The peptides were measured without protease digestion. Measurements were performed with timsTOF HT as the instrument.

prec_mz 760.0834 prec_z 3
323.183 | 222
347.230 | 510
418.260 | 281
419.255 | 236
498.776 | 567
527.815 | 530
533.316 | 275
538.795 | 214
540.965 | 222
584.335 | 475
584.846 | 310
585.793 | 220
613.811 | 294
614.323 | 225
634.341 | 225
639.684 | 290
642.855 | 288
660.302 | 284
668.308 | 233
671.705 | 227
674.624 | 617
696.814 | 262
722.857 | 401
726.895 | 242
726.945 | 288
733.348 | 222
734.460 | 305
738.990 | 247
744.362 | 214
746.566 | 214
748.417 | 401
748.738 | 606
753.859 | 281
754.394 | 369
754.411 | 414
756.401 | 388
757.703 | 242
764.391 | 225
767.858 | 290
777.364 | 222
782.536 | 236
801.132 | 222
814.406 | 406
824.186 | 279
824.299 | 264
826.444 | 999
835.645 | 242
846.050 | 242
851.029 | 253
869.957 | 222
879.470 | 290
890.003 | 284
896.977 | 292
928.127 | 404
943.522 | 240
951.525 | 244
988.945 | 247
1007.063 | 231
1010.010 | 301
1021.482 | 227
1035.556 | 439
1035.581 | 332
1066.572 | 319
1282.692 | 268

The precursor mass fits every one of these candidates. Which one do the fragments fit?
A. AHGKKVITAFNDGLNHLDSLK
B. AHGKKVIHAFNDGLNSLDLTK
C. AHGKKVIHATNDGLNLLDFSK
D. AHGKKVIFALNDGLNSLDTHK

A, which is AHGKKVITAFNDGLNHLDSLK. b and y ions that find a matching peak: 12 for A, 4 for B, 4 for C and 6 for D.

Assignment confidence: 99%
Fragment assignments: 323.183 -> HGK internal, 347.230 -> y3, 418.260 -> b8 2+, 498.776 -> y9 2+, 584.335 -> b11 2+, 671.705 -> y18 3+, 726.895 -> b14 2+, 734.460 -> b7, 754.411 -> precursor-NH3 3+, 826.444 -> y7, 869.957 -> y16-H2O 2+, 1007.063 -> y18 2+, 1010.010 -> b19 2+, 1035.581 -> y19 2+, 1066.572 -> b20 2+, 1282.692 -> b12